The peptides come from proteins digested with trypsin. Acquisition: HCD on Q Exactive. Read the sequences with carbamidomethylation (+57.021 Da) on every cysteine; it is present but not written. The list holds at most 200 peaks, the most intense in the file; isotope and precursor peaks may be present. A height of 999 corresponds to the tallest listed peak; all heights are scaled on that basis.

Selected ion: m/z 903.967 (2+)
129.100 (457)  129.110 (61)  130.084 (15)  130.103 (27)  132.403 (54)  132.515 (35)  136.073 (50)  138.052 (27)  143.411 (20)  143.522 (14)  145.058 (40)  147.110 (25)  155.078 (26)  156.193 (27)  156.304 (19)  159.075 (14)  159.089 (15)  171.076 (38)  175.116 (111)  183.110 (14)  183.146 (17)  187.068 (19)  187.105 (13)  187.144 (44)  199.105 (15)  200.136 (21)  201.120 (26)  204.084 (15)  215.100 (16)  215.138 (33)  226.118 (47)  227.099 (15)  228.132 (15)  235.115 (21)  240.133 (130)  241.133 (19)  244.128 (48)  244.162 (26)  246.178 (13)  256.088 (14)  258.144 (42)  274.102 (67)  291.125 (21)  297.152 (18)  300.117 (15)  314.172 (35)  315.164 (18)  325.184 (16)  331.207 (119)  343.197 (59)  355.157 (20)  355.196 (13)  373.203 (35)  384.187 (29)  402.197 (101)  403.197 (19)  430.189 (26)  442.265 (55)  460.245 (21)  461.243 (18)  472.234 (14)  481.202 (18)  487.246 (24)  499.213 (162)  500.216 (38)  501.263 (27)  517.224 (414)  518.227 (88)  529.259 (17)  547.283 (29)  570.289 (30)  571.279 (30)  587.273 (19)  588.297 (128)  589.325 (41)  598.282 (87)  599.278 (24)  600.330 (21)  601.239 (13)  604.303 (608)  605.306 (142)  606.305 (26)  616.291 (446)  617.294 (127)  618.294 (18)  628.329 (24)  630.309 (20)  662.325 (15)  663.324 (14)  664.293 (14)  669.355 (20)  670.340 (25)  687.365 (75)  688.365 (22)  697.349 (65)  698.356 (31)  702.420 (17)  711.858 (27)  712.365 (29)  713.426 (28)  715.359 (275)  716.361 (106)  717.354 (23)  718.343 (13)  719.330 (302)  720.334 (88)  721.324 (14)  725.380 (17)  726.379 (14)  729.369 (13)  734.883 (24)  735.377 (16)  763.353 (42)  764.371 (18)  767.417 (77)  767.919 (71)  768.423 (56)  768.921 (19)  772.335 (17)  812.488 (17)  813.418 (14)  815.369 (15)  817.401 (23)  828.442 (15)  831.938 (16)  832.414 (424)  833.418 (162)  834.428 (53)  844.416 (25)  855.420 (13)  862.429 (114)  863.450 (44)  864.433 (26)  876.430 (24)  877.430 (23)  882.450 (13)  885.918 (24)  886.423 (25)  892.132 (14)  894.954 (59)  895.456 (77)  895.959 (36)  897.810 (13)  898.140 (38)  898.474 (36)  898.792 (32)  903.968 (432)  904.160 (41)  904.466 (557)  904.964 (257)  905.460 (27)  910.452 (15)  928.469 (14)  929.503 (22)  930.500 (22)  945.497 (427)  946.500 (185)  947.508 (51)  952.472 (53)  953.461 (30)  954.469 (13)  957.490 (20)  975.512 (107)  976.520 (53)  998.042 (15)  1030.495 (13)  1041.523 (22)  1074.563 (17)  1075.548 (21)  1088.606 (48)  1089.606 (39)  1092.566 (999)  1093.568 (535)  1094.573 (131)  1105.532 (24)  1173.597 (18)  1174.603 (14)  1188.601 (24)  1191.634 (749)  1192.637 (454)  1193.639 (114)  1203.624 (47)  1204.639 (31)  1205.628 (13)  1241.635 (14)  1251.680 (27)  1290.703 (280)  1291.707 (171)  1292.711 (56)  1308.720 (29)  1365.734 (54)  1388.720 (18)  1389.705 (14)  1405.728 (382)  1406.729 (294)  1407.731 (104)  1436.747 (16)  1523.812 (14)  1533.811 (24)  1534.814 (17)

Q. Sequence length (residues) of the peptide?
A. 17 amino acid residues.

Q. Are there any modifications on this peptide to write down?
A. No, nothing to report.

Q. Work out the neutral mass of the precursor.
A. 1805.919 Da, from (m/z − 1.00728) × 2.

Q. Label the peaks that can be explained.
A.
y1: 175.116
y3: 331.207
y4: 460.245
y5: 547.283
y6: 604.303
y7: 719.330
y8: 832.414
y9: 945.497
y10: 1092.566
y11: 1191.634
y12: 1290.703
y13: 1405.728
y14: 1533.811
y14 2+: 767.417
y15 2+: 831.938
b2: 145.058
b3: 274.102
b4: 402.197
b5: 517.224
b6: 616.291
b7: 715.359
b8: 862.429
b9: 975.512
b11: 1203.624
y6-NH3: 587.273
y9-NH3: 928.469
y10-H2O: 1074.563
y10-NH3: 1075.548
b4-H2O: 384.187
b5-H2O: 499.213
b6-H2O: 598.282
b7-H2O: 697.349
b8-H2O: 844.416
a6: 588.297
a7: 687.365
a8: 834.428
precursor-H2O 2+: 894.954
precursor-NH3 2+: 895.456
precursor 2+: 903.968
internal-DV-CO: 187.105
internal-DV: 215.100
internal-EK-H2O: 240.133
internal-KD: 244.128
internal-EK: 258.144
internal-DVV: 314.172
internal-GEK: 315.164
internal-KDV: 343.197
internal-GEKD: 430.189
internal-KDVV: 442.265
b4 isotope: 403.197
b5-H2O isotope: 500.216
b5 isotope: 518.227
y6 isotope: 605.306
y6 2nd isotope: 606.305
b6 isotope: 617.294
b6 2nd isotope: 618.294
a7 isotope: 688.365
b7-H2O isotope: 698.356
b7 isotope: 716.361
y7 isotope: 720.334
y14 2+ isotope: 767.919
y14 2+ 2nd isotope: 768.423
y14 2+ 3rd isotope: 768.921
y8 isotope: 833.418
precursor-NH3 2+ isotope: 895.959
precursor 2+ isotope: 904.466
precursor 2+ 2nd isotope: 904.964
precursor 2+ 3rd isotope: 905.460
y9 isotope: 946.500
y9 2nd isotope: 947.508
b9 isotope: 976.520
y10 isotope: 1093.568
y10 2nd isotope: 1094.573
y11 isotope: 1192.637
y11 2nd isotope: 1193.639
y12 isotope: 1291.707
y12 2nd isotope: 1292.711
y13 isotope: 1406.729
y13 2nd isotope: 1407.731
y14 isotope: 1534.814

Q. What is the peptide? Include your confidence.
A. SGEKDVVFLLDGSEGVR, 0.99

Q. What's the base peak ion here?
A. m/z 1092.566 is y10: the last 10 residues (FLLDGSEGVR), charge 1+.

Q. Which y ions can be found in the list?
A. y1, y3, y4, y5, y6, y7, y8, y9, y10, y11, y12, y13, y14 and y15.